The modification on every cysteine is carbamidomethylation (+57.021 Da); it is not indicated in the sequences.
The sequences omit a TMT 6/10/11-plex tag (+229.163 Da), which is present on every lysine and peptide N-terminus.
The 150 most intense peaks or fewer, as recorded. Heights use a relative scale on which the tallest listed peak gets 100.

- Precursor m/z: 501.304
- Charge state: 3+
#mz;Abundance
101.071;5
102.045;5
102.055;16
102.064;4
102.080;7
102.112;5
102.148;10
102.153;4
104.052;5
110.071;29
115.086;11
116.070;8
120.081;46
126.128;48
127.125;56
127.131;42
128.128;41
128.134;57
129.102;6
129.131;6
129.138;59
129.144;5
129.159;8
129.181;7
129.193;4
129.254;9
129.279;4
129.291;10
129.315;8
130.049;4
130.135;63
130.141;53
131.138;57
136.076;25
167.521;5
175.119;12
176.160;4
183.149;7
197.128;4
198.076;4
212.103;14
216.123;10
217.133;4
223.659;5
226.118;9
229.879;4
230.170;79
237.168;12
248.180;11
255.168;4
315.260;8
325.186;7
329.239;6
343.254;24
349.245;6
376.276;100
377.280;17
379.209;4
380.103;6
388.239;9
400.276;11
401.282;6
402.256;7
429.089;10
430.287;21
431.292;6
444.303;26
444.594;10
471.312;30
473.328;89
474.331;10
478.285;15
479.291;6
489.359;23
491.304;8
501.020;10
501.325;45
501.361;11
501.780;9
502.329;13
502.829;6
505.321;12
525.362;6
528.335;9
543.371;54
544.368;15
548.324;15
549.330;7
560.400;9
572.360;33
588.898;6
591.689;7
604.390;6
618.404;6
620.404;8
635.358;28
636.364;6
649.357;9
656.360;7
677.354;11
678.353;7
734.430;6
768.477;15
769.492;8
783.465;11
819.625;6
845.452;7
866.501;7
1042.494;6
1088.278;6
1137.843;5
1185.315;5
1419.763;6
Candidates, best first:
1. LTVPQVSGDK (near certain)
Mods: only the fixed ones
Chemical formula: C61[13C]8H118N14[15N]2O20
Calculated monoisotopic mass: 1500.8917 Da
Matched intensity: 49%
Backbone bonds with an ion: 8 of 9
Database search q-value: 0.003
Source protein: Protein GPR108 (Gpr108, Q6P6V6)
Order not shown by the fragments: P4-Q5
Fragment ions: 101.071 [Q immonium], 126.128 [tag reporter], 127.125 [tag reporter], 127.131 [tag reporter], 128.128 [tag reporter], 128.134 [tag reporter], 129.131 [tag reporter], 129.138 [tag reporter], 129.144 [tag reporter], 130.135 [tag reporter], 130.141 [tag reporter], 131.138 [tag reporter], 230.170 [whole tag], 315.260 [a1+], 325.186 [int. VPQ], 343.254 [b1+], 376.276 [y1+], 377.280 [y1+ iso1], 444.303 [b2+], 491.304 [y2+], 525.362 [b3-H2O+], 543.371 [b3+], 548.324 [y3+], 549.330 [y3+ iso1], 635.358 [y4+], 636.364 [y4+ iso1], 734.430 [y5+], 768.477 [b5+], 845.452 [y6-NH3+]

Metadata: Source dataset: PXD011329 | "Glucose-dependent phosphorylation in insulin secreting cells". Sample from Rattus norvegicus. Sample details: strain: INS-1E; material: cell lysate; medium: Krebs-Ringer bicarbonate HEPES buffer; multiplexed conditions: high glucose 16.7 mM and low glucose 2.5 mM at 5, 30 and 60 min. The protein sample was treated with trypsin for digestion. The spectra were recorded on LTQ Orbitrap Elite.